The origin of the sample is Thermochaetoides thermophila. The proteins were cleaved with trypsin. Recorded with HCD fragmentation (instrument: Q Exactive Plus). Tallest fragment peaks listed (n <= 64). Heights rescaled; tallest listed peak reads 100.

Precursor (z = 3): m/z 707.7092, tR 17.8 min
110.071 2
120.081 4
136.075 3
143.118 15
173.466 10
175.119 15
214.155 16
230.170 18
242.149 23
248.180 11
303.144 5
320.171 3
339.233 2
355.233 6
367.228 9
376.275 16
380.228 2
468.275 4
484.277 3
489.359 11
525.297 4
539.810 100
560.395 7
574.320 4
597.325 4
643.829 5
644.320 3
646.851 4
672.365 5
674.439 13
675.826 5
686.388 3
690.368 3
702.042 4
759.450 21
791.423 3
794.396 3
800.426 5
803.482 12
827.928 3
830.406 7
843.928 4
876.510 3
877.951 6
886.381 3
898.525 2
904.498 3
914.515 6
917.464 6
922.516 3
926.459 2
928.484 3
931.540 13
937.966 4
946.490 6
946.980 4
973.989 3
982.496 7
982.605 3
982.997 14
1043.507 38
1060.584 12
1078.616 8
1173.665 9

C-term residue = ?
Arginine, symbol R.

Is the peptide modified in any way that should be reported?
Yes, list a TMT 6/10/11-plex tag on the N-terminus and deamidation on N7.

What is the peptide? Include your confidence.
1) [+229.1629]-HTGFQQN[+0.9840]YRPQVFIR (high)

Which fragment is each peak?
175.119 → y1
759.450 → y6
380.228 → y6^2+
1078.616 → y8
539.810 → y8^2+
597.325 → y9^2+
877.951 → y14^2+
367.228 → b1
468.275 → b2
525.297 → b3
672.365 → b4
800.426 → b5
928.484 → b6
1043.507 → b7
794.396 → b11^2+
843.928 → b12^2+
917.464 → b13^2+
898.525 → y7-17
339.233 → a1
320.171 → int. YR
110.071 → immonium H
120.081 → immonium F
136.075 → immonium Y
230.170 → tag ion

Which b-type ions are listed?
b1, b2, b3, b4, b5, b6, b7, b11, b12 and b13.

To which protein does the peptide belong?
Elongation factor Tu (CTHT_0065730, G0SGB5, Chaetomium thermophilum), residues 365 to 379.